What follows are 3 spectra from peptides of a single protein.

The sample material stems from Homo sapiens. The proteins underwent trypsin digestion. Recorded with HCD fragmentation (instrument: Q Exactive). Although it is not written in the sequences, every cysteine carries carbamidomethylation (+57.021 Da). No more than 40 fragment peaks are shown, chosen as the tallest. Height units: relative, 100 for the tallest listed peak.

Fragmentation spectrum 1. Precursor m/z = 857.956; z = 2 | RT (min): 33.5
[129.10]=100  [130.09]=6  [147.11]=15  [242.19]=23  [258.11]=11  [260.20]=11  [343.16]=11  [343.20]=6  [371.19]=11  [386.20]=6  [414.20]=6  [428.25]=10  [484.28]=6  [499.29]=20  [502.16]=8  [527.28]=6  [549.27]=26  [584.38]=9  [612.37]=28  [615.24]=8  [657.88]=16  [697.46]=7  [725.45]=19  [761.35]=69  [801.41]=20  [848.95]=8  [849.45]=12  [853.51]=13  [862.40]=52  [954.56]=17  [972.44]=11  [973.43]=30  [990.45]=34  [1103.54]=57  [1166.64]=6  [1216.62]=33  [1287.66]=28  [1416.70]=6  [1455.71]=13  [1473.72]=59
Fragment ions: y1 +K at 147.11 | y2 +I at 260.20 | y4 +CE at 549.27 | y6 +PD at 761.35 | y7 +T at 862.40 | y8 +Q at 990.45 | y9 +L at 1103.54 | y10 +L at 1216.62 | y11 +A at 1287.66 | y12 +E at 1416.70 | y13 +G at 1473.72 | y14^2 +K at 801.41 | b2 +LK at 242.19 | b4 +GE at 428.25 | b5 +A at 499.29 | b6 +L at 612.37 | b7 +L at 725.45 | b8 +Q at 853.51 | b9 +T at 954.56 | b11 +PD at 1166.64 | b13 +CE at 1455.71 | y1-H2O at 129.10 | y1-NH3 at 130.09 | y8-H2O at 972.44 | y8-NH3 at 973.43 | a6 at 584.38 | a7 at 697.46 | p-H2O^2 at 848.95 | p-NH3^2 at 849.45 | int GEA at 258.11 | int LQT at 343.20 | int GEAL at 371.19 | int KGEA at 386.20 | int PDCE at 502.16 | int PDCEI at 615.24
Best match: LKGEALLQTPDCEIK
Chance of being right: 99%

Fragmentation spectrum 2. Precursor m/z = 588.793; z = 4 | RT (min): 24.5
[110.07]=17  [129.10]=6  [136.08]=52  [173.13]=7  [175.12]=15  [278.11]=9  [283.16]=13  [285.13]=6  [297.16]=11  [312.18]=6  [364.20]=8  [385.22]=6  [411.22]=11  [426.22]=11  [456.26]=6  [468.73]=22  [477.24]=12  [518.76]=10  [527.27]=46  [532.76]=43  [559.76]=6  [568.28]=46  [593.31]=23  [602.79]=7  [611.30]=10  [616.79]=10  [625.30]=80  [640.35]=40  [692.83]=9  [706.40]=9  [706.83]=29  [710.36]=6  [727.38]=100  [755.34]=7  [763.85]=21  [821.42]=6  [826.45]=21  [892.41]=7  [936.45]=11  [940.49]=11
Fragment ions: y1 +R at 175.12 | y2 +H at 312.18 | y3 +N at 426.22 | y4 +T at 527.27 | y5 +L at 640.35 | y6 +S at 727.38 | y6^2 at 364.20 | y7 +V at 826.45 | y8 +N at 940.49 | b3 +IRD at 385.22 | b4 +A at 456.26 | b5 +H at 593.31 | b5^2 at 297.16 | b6 +L at 706.40 | b7 +D at 821.42 | b7^2 at 411.22 | b8 +D at 936.45 | b8^2 at 468.73 | b9^2 +Q at 532.76 | b10^2 +A at 568.28 | b11^2 +N at 625.30 | b12^2 +Y at 706.83 | b13^2 +N at 763.85 | y6-NH3 at 710.36 | b10-NH3^2 at 559.76 | b11-NH3^2 at 616.79 | b13-NH3^2 at 755.34 | int NY at 278.11 | imm(H) at 110.07 | imm(Y) at 136.08
Best match: IRDAHLDDQANYNVSLTNHR
Chance of being right: 99%

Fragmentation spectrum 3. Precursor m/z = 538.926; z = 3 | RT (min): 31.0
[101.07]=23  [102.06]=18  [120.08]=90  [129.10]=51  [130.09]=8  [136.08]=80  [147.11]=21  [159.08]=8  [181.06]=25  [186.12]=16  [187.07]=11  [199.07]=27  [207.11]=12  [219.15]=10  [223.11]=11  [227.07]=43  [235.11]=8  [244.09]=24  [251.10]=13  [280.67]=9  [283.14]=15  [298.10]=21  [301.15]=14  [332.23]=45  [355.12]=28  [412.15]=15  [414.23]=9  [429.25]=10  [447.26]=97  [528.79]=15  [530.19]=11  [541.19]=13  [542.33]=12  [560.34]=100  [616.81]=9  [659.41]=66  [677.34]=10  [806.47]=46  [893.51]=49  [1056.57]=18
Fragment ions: y1 +K at 147.11 | y3 +GK at 332.23 | y4 +D at 447.26 | y5 +I at 560.34 | y5^2 at 280.67 | y6 +V at 659.41 | y7 +F at 806.47 | y8 +S at 893.51 | y9 +Y at 1056.57 | y9^2 at 528.79 | y1-H2O at 129.10 | y1-NH3 at 130.09 | y4-H2O at 429.25 | y5-H2O at 542.33 | y12-NH3^2 at 677.34 | b2-H2O at 227.07 | b3-H2O at 355.12 | b4-H2O at 412.15 | b5-H2O at 541.19 | a1 at 102.06 | int GE-CO at 159.08 | int GK at 186.12 | int GE at 187.07 | int SF-CO at 207.11 | int YS-CO at 223.11 | int SF at 235.11 | int DQ at 244.09 | int YS at 251.10 | int DGK at 301.15 | int IDGK at 414.23 | imm(Q) at 101.07 | imm(F) at 120.08 | imm(Y) at 136.08
Best match: EDQGEYSFVIDGKK
Chance of being right: 99%

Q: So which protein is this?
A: Titin (TTN, Q8WZ42).